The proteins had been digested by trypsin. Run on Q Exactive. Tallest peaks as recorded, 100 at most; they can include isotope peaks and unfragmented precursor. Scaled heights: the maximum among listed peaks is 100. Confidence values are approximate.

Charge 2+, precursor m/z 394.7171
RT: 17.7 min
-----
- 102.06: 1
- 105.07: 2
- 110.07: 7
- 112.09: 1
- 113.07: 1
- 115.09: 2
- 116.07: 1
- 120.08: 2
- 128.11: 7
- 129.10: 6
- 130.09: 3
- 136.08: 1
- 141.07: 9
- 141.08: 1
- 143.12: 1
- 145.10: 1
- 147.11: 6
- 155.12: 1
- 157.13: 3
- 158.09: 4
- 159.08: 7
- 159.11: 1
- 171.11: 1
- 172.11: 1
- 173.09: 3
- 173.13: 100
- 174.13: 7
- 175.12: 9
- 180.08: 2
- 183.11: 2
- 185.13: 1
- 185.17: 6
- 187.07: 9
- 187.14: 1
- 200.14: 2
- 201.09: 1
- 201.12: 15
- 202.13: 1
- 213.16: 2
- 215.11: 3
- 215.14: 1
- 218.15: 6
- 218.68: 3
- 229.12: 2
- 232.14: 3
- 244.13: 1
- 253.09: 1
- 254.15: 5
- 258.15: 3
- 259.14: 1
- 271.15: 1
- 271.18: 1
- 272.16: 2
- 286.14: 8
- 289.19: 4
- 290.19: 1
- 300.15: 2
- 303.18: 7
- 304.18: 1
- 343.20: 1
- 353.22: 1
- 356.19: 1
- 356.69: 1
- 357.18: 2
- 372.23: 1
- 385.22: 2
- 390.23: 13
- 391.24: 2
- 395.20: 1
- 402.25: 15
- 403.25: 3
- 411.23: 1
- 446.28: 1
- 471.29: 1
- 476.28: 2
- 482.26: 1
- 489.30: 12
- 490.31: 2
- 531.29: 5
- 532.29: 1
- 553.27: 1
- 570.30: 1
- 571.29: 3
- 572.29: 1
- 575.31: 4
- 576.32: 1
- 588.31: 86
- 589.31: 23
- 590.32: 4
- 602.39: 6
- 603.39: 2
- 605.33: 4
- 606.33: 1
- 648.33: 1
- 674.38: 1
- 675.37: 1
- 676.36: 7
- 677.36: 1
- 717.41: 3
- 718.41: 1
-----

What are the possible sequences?
1. SIGEVAGR (0.99)

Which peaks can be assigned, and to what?
y1: 175.12
y2: 232.14
y3: 303.18
y4: 402.25
y5: 531.29
y6: 588.31
b2: 201.12
b3: 258.15
y1-NH3: 158.09
y2-NH3: 215.11
y4-NH3: 385.22
y6-H2O: 570.30
y6-NH3++: 286.14
b2-H2O: 183.11
a2: 173.13
internal-IG-CO: 143.12
internal-GE-CO: 159.08
internal-IG: 171.11
internal-GE: 187.07
internal-EV: 229.12
internal-IGE: 300.15
internal-GEVA: 357.18
imm(E): 102.06
imm(R-NH3): 112.09
a2 isotope: 174.13
b2 isotope: 202.13
y3 isotope: 304.18
y4 isotope: 403.25
y5 isotope: 532.29
y6 isotope: 589.31
y6 2nd isotope: 590.32

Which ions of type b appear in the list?
b2 and b3.

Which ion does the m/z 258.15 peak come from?
m/z 258.15 is assigned as b3, that is, the first 3 residues (SIG), charge 1+.

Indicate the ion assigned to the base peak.
At m/z 173.13: a2, corresponding to the first 2 residues (SI), charge 1+, minus CO.

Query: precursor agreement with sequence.
Using the theoretical m/z of 394.7167, one obtains an error of +1.1 ppm.